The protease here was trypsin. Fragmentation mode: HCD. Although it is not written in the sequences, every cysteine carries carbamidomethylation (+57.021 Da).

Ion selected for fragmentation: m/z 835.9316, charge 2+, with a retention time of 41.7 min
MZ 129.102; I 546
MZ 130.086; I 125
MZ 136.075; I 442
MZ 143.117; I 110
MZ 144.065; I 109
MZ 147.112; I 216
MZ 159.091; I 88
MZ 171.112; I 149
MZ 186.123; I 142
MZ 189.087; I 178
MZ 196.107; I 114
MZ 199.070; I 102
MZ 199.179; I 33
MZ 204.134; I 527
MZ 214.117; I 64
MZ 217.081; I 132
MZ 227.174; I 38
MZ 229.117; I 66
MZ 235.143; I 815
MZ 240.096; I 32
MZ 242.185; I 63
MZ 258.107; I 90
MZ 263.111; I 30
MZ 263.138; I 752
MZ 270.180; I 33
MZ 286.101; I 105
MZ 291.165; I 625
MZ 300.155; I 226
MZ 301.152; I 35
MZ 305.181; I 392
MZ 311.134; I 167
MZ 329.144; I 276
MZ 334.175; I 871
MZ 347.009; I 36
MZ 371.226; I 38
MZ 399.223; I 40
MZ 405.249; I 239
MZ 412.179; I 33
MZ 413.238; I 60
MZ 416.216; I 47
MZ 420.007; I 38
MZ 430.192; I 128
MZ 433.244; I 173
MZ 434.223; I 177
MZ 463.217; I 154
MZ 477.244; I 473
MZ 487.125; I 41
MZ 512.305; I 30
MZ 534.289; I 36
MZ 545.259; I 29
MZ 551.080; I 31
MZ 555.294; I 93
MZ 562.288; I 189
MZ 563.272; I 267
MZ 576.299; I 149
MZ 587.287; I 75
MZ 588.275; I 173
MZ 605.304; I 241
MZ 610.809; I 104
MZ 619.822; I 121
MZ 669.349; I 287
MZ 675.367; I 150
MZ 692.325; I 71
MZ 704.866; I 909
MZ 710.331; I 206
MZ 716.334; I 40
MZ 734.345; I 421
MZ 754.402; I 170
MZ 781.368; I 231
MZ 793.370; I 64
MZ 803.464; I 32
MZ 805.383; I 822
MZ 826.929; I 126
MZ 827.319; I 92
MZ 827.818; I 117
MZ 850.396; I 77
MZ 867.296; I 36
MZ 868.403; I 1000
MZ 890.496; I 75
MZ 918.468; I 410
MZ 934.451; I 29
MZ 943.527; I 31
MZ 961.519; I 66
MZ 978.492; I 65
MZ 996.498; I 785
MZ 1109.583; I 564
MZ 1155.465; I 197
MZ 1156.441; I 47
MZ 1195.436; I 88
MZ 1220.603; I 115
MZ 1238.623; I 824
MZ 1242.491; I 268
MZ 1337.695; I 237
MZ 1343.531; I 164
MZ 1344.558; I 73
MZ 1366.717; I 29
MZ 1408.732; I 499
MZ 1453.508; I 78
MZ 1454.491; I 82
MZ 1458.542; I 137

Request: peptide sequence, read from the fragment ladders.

Precursor m/z = 835.9316, charge = 2+, neutral mass = 1669.849 Da.

Stepping through the y ions from the C-terminus, beginning from water plus a proton (19.018):
y1 147.112: +128.094 = K
y2 204.134: +57.022 = G
y3 305.181: +101.047 = T
y4 434.223: +129.042 = E
y6 710.331: +276.108 = perhaps E + F (order unknown)
y7 781.368: +71.037 = A
y8 868.403: +87.035 = S
y9 996.498: +128.095 = K
y10 1109.583: +113.085 = L/I
y11 1238.623: +129.040 = E
y12 1337.695: +99.072 = V
y13 1408.732: +71.037 = A
Final y -> MH+: 262.12 = perhaps V + Y (order unknown)

Here is the b series, read from the N-terminus and starting from a proton (1.007):
b2 263.138: +262.131 = perhaps V + Y (order unknown)
b3 334.175: +71.037 = A
b4 433.244: +99.069 = V
b5 562.288: +129.044 = E
b6 675.367: +113.079 = L/I
b7 803.464: +128.097 = K
b8 890.496: +87.032 = S

Result: [262.131 Da]AVELKSA[276.108 Da]ETGK, incomplete where a mass is shown. I and L are not distinguished.

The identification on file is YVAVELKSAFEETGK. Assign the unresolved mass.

262.131: YV, 262.132 by calculation
276.108: FE, 276.111 by calculation
Whole peptide: calculated 1669.856 Da, measured 1669.849.

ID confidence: 99%
Peak labels: y1-H2O (129.102), y1-NH3 (130.086), immonium Y (136.075), internal VA-CO (143.117), y1 (147.112), internal VA (171.112), y2-H2O (186.123), y2 (204.134), internal VE (229.117), a2 (235.143), internal LK (242.185), b2 (263.138), internal VAV (270.180), internal AVE (300.155), y3 (305.181), b3 (334.175), internal ELK (371.226), internal VAVE (399.223), a4 (405.249), internal AVEL (413.238), y4-H2O (416.216), b4 (433.244), y4 (434.223), a5 (534.289), y5-H2O (545.259), y10^2 (555.294), b5 (562.288), b11-NH3^2 (610.809), y12^2 (669.349), b6 (675.367), y6-H2O (692.325), y13^2 (704.866), y6 (710.331), y14^2 (754.402), y7 (781.368), b7 (803.464), precursor-H2O^2 (826.929), y8-H2O (850.396), y8 (868.403), b8 (890.496), b9-H2O (943.527), y9-H2O (978.492), y9 (996.498), y10 (1109.583), y11 (1238.623), y12 (1337.695), y13 (1408.732)